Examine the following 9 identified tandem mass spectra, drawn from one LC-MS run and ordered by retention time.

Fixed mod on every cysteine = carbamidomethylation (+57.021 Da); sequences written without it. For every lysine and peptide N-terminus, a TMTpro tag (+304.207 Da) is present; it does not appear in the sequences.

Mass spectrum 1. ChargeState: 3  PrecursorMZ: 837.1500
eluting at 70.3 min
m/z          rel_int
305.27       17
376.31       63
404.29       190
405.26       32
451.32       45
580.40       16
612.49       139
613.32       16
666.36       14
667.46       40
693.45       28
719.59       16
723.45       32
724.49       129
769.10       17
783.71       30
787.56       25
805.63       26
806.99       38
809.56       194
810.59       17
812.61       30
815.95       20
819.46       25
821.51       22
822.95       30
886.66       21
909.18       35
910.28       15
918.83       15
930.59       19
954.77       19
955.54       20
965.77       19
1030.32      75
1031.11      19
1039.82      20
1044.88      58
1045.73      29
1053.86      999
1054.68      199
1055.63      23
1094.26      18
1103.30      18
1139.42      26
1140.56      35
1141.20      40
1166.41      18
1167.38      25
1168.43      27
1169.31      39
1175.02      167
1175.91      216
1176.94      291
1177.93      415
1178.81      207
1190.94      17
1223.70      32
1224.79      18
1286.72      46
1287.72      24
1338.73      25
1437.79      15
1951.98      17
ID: VPTANVSVVDLTCRLEK 0.99
Protein: Glyceraldehyde-3-phosphate dehydrogenase (GAPDH, P04406)
Fragment ions:
y1	451.32
y2	580.40
y3	693.45
y7	1223.70
y7²⁺	612.49
y8	1338.73
y9	1437.79
y11²⁺	812.61
y16²⁺	1053.86
b1	404.29
b5	787.56
b6	886.66
b10	1286.72
b14²⁺	909.18
b16²⁺	1030.32
b7-H2O	955.54
a1	376.31
b1+i	405.26
y7+i	1224.79
b10+i	1287.72

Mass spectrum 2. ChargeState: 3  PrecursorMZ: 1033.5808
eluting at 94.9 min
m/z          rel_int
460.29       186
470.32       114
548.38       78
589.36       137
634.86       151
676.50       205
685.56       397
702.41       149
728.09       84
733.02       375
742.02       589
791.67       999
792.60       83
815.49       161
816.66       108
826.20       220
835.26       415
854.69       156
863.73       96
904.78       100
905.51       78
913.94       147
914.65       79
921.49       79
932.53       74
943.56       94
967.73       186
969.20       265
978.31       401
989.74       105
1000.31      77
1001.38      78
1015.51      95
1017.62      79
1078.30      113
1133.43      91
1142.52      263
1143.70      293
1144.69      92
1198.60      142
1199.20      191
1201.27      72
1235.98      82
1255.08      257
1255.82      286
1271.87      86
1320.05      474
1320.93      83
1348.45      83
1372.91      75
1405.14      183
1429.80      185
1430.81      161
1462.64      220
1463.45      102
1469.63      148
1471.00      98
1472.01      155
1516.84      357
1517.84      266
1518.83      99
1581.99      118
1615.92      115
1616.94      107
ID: KSDVTETLVSGTQLSQLIEGLDR with an M+1 precursor 0.99
Protein: Neogenin (NEO1, Q92859)
Fragment ions:
y4	460.29
y5	589.36
y6	702.41
y7	815.49
y8	943.56
y10	1143.70
y11	1271.87
y12	1372.91
y13	1429.80
y14	1516.84
y15	1615.92
b3²⁺	470.32
b6²⁺	634.86
b7²⁺	685.56
b8²⁺	742.02
b9	1581.99
b9²⁺	791.67
b10²⁺	835.26
b11²⁺	863.73
b12²⁺	913.94
b13²⁺	978.31
b15²⁺	1078.30
b16²⁺	1142.52
b17²⁺	1198.60
b19²⁺	1320.05
b20²⁺	1348.45
b21²⁺	1405.14
b22²⁺	1462.64
b3-H2O	921.49
b11-H2O²⁺	854.69
b13-H2O²⁺	969.20
y7+i	816.66
y10+i	1144.69
y13+i	1430.81
y14+i	1517.84
y15+i	1616.94

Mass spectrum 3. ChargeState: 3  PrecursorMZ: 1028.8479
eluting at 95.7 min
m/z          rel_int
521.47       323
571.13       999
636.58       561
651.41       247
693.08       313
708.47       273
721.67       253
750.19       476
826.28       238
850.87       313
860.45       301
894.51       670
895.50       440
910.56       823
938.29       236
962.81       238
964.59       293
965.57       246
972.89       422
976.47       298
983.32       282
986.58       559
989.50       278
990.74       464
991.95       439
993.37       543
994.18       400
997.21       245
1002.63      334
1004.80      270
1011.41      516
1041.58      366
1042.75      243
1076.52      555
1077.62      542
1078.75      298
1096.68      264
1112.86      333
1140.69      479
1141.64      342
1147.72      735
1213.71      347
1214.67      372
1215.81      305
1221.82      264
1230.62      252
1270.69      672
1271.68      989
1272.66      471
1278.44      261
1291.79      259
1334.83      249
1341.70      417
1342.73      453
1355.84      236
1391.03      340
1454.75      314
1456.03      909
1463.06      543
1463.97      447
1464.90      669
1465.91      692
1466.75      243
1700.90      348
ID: AFGAGADFVMLGGMLAGHSESGGELIER with an M+1 precursor 0.99
Protein: GMP reductase 2 (GMPR2, Q9P2T1)
Fragment ions:
y8	860.45
y9	989.50
y10	1076.52
y11	1213.71
y12	1270.69
y13	1341.70
y14	1454.75
y17²⁺	850.87
y19²⁺	972.89
b4	651.41
b5	708.47
b7	894.51
b8	1041.58
b9	1140.69
b10	1271.68
b12²⁺	721.67
b18²⁺	1004.80
b20²⁺	1112.86
b26²⁺	1391.03
b7+i	895.50
b8+i	1042.75
b9+i	1141.64
b10+i	1272.66

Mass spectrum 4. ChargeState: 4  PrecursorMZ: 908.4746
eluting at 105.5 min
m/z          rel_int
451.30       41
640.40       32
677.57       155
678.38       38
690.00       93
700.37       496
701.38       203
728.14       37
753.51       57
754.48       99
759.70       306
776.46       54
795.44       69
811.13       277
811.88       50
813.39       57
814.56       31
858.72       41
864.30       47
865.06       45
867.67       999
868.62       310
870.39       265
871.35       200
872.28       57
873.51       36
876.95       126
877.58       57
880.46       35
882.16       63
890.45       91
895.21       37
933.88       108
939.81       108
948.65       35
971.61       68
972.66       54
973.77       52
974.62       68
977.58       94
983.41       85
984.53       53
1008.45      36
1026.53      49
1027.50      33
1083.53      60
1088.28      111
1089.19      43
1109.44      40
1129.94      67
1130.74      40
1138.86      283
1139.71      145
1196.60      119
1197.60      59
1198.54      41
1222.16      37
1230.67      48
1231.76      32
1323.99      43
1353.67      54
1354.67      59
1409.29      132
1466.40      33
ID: REEFVQWVELLPDTQTPSWLGLPNNAER with an M+2 precursor 0.85
Protein: Cytoplasmic dynein 1 heavy chain 1 (DYNC1H1, Q14204)
Fragment ions:
y6	700.37
y7	813.39
y8	870.39
y9	983.41
y12	1353.67
y12²⁺	677.57
b7²⁺	640.40
b8²⁺	690.00
b9²⁺	754.48
b10²⁺	811.13
b11²⁺	867.67
b15²⁺	1088.28
b16²⁺	1138.86
b18²⁺	1230.67
y7-H2O	795.44
y7+i	814.56
y9+i	984.53

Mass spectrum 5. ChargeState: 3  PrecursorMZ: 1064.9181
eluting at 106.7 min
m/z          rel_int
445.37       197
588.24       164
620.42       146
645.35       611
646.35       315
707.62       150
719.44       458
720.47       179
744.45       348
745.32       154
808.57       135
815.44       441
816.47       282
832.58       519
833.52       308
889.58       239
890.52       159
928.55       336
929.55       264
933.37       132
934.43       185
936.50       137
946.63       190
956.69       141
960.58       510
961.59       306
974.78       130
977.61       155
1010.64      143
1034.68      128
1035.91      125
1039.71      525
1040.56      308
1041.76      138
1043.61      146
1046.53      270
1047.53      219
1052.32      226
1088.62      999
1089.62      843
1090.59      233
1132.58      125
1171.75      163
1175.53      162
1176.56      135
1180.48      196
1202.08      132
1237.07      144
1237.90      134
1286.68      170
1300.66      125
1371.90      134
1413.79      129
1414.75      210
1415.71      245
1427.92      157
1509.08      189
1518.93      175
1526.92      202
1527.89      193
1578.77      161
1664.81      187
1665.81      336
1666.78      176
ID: TLTVLGAQPDLLSYEDLELAVGHLYR with an M+2 precursor 0.98
Protein: MMS19 nucleotide excision repair protein homolog (MMS19, Q96T76)
Fragment ions:
y4	588.24
y5	645.35
y6	744.45
y7	815.44
y8	928.55
y12	1414.75
y14	1664.81
y18²⁺	1052.32
y22²⁺	1237.07
b3	620.42
b4	719.44
b5	832.58
b7	960.58
b8	1088.62
b10	1300.66
b11	1413.79
b12	1526.92
b18²⁺	1132.58
b25²⁺	1509.08
b6 or y15²⁺	889.58
y5+i	646.35
b4+i	720.47
y6+i	745.32
y7+i	816.47
b5+i	833.52
b7+i	961.59
b8+i	1089.62
b12+i	1527.89

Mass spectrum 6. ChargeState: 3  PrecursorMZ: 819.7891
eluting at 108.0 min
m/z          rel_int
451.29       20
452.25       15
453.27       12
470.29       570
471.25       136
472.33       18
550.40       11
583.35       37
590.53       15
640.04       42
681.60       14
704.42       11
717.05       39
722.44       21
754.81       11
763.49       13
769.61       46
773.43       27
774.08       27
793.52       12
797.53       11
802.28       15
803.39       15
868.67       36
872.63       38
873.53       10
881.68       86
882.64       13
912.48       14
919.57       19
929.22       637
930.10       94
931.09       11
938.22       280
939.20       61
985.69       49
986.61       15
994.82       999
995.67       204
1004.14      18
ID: EGNASGVSLLEALDTILPPTR 0.90
Protein: Elongation factor 1-alpha 2 (EEF1A2, Q05639)
Fragment ions:
y4	470.29
y5	583.35
b12²⁺	717.05
b13²⁺	773.43
b15²⁺	881.68
b16²⁺	938.22
b17²⁺	994.82
b15-H2O²⁺	872.63
b16-H2O²⁺	929.22
b17-H2O²⁺	985.69
y4+i	471.25

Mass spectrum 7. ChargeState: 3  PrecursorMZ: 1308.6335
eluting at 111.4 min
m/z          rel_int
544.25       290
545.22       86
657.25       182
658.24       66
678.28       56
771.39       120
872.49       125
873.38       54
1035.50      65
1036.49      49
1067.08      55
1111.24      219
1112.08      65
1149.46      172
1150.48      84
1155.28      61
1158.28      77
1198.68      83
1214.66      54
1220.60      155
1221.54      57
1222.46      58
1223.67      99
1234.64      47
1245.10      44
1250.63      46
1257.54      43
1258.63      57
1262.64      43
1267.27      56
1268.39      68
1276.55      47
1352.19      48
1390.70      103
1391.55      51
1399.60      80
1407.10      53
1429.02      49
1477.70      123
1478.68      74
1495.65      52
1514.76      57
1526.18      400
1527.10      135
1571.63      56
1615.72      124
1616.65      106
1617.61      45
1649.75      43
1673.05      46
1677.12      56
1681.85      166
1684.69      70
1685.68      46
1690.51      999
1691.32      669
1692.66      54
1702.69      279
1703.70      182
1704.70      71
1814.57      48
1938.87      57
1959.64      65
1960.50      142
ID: NMALFEEEMDTSPM[+15.9949]VSSLLSGLANYTNLPQGSR with an M+1 precursor 0.90
Protein: Solute carrier family 12 member 5 (SLC12A5, Q9H2X9)
Fragment ions:
y5	544.25
y6	657.25
y7	771.39
y8	872.49
y9	1035.50
y10	1149.46
y11	1220.60
y13	1390.70
y14	1477.70
y21²⁺	1111.24
y24²⁺	1262.64
b9	1399.60
b10	1514.76
b11	1615.72
b12	1702.69
b16²⁺	1067.08
b19²⁺	1223.67
b20²⁺	1267.27
b22²⁺	1352.19
b25²⁺	1526.18
b28²⁺	1690.51
b8-H2O	1250.63
b12-H2O	1684.69
b19-H2O²⁺	1214.66
y5+i	545.22
y6+i	658.24
y8+i	873.38
y9+i	1036.49
y10+i	1150.48
y11+i	1221.54
y13+i	1391.55
y14+i	1478.68
b11+i	1616.65
b12+i	1703.70

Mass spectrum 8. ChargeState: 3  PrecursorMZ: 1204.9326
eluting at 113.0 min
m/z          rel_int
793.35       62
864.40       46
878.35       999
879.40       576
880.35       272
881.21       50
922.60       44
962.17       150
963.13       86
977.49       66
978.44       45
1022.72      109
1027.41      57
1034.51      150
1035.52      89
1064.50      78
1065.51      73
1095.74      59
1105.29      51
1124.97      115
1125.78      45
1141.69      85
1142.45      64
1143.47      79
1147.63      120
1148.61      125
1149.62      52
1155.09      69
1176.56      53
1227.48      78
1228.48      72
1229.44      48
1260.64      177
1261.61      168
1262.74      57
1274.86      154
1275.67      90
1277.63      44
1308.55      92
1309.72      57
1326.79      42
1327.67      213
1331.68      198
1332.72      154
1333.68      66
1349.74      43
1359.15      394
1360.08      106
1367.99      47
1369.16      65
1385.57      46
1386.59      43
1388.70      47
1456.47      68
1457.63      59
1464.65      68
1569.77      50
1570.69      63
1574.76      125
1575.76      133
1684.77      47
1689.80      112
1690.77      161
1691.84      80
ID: EDLMAGIIIAGWDPQEGGQVYSVPMGGMMVR with an M+1 precursor 0.90
Protein: Proteasome subunit beta type-6 (PSMB6, P28072)
Fragment ions:
y8	878.35
y9	977.49
y10	1064.50
y11	1227.48
y18²⁺	962.17
y22²⁺	1176.56
b4	793.35
b5	864.40
b7	1034.51
b8	1147.63
b9	1260.64
b10	1331.68
b11	1388.70
b12	1574.76
b13	1689.80
b16²⁺	1022.72
b19²⁺	1143.47
b21²⁺	1274.86
y12-H2O	1308.55
b23-H2O²⁺	1359.15
y8+i	879.40
y9+i	978.44
b7+i	1035.52
y11+i	1228.48
b9+i	1261.61
y12-H2O+i	1309.72
b10+i	1332.72
b12+i	1575.76

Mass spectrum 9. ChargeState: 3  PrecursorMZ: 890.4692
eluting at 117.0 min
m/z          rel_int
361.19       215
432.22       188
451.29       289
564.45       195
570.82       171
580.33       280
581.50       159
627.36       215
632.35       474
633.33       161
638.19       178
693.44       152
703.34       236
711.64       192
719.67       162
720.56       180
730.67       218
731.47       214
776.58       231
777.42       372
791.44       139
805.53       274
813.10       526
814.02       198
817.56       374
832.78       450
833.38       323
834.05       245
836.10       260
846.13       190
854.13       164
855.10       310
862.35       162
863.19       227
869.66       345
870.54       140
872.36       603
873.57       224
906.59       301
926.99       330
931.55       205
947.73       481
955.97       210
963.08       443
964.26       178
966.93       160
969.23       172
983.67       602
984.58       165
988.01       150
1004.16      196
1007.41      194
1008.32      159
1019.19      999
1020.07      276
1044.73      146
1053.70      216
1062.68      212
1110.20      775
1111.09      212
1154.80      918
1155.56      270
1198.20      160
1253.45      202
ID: QESGNNEVIFMALDLASLASVR with an M+1 precursor 0.90
Protein: Dehydrogenase/reductase SDR family member 13 (DHRS13, Q6UX07)
Fragment ions:
y3	361.19
y4	432.22
y6	632.35
y7	703.34
y9	931.55
y10	1044.73
b11²⁺	777.42
b12²⁺	813.10
b13²⁺	869.66
b14²⁺	926.99
b15²⁺	983.67
b16²⁺	1019.19
b17²⁺	1062.68
b19²⁺	1154.80
b20²⁺	1198.20
y6+i	633.33

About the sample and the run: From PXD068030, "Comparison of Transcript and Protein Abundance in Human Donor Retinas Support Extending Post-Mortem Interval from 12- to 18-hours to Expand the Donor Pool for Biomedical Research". The sample under study is from Homo sapiens. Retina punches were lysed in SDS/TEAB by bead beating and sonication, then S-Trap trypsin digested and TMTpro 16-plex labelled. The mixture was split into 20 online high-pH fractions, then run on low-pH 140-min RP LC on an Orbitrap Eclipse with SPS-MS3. Recorded for this sample: material: retina (macular punch inferior to fovea); mixed in multiplex: post-mortem interval 12 h and 18 h, 7 donors; fraction: high pH fraction 30% acetonitrile. Digestion of the proteins employed trypsin. MS instrument: Orbitrap Eclipse | fragmentation: CID. MS2 resolution: low (0.5 m/z tolerance).